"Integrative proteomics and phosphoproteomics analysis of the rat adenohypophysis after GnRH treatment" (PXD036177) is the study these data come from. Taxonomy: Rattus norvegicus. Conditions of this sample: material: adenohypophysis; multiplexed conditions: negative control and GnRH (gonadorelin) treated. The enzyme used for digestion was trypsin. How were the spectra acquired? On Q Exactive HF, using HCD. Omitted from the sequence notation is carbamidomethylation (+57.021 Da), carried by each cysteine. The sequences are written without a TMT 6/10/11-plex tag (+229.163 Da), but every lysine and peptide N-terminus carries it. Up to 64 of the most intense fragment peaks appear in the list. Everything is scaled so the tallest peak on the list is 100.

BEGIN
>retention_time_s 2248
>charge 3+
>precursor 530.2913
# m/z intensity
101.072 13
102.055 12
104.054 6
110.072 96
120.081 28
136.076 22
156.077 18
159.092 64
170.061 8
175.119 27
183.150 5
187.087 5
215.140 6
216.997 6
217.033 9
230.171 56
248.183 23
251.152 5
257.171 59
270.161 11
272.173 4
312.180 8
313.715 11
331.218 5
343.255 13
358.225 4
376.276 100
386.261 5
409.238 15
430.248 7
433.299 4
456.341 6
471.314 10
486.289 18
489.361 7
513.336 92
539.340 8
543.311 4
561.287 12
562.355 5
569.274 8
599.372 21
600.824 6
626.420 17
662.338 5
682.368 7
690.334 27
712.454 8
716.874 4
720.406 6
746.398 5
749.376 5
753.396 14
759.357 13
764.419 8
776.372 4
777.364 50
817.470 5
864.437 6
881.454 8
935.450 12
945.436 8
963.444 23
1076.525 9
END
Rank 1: EAMESWIHK
How sure: confident, 99%
Mods: only the fixed ones; Chemical formula: C66[13C]8H115N15[15N]2O19S; Matched intensity: 63%; Bonds covered: 7 of 8; Protein match: WD repeat, SAM and U-box domain-containing protein 1 (Wdsub1, Q5FVN8); Organism: Rattus norvegicus; Precursor neutral mass: 1587.852 Da
Annotated peaks: [(376.276, "y1"), (110.072, "imm(H)"), (513.336, "y2"), (159.092, "imm(W)"), (257.171, "y2++"), (230.171, "tag ion"), (777.364, "b5"), (690.334, "b4"), (963.444, "b6"), (626.420, "y3"), (759.357, "b5-H2O"), (561.287, "b3"), (935.450, "a6"), (102.055, "imm(E)"), (313.715, "y3++"), (1076.525, "b7"), (945.436, "b6-H2O"), (430.248, "b2"), (104.054, "imm(M)"), (662.338, "a4"), (749.376, "a5"), (251.152, "int. IH"), (331.218, "a1")]